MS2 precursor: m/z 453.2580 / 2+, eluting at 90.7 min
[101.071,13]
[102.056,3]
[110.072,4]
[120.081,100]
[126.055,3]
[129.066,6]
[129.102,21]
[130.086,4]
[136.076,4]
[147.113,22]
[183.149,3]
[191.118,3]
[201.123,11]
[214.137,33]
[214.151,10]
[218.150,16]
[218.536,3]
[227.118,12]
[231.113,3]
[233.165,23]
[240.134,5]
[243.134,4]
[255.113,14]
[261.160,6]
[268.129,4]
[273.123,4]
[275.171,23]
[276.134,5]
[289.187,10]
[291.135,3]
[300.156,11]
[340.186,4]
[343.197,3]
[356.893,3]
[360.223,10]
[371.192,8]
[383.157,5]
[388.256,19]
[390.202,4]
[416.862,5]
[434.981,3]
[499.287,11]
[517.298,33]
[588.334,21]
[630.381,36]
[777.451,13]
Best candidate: GAFLEIGAK 99%
Backbone bonds with an ion: 7 of 8 | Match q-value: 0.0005 | Protein: Outer membrane protein (NAMH_0141, B9L7H0) | Order not fixed by the main ion series: G1-A2
Labelled peaks:
[101.071,13] <a2>
[102.056,3] <E immonium>
[110.072,4] <unassigned>
[120.081,100] <F immonium>
[126.055,3] <unassigned>
[129.066,6] <b2>
[129.102,21] <y1-H2O>
[130.086,4] <y1-NH3>
[136.076,4] <unassigned>
[147.113,22] <y1>
[183.149,3] <unassigned>
[191.118,3] <unassigned>
[201.123,11] <y2-NH3>
[214.137,33] <unassigned>
[214.151,10] <unassigned>
[218.150,16] <y2>
[218.536,3] <unassigned>
[227.118,12] <unassigned>
[231.113,3] <unassigned>
[233.165,23] <internal FL-CO>
[240.134,5] <unassigned>
[243.134,4] <internal LE>
[255.113,14] <unassigned>
[261.160,6] <internal FL>
[268.129,4] <unassigned>
[273.123,4] <unassigned>
[275.171,23] <y3>
[276.134,5] <b3>
[289.187,10] <unassigned>
[291.135,3] <unassigned>
[300.156,11] <internal EIG>
[340.186,4] <unassigned>
[343.197,3] <unassigned>
[356.893,3] <unassigned>
[360.223,10] <unassigned>
[371.192,8] <internal EIGA>
[383.157,5] <unassigned>
[388.256,19] <y4>
[390.202,4] <internal FLE>
[416.862,5] <unassigned>
[434.981,3] <unassigned>
[499.287,11] <y5-H2O>
[517.298,33] <y5>
[588.334,21] <unassigned>
[630.381,36] <y6>
[777.451,13] <y7>

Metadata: Taxon: Nautilia sp. PV-1. Enzyme: trypsin. The instrument in this experiment was Q Exactive HF.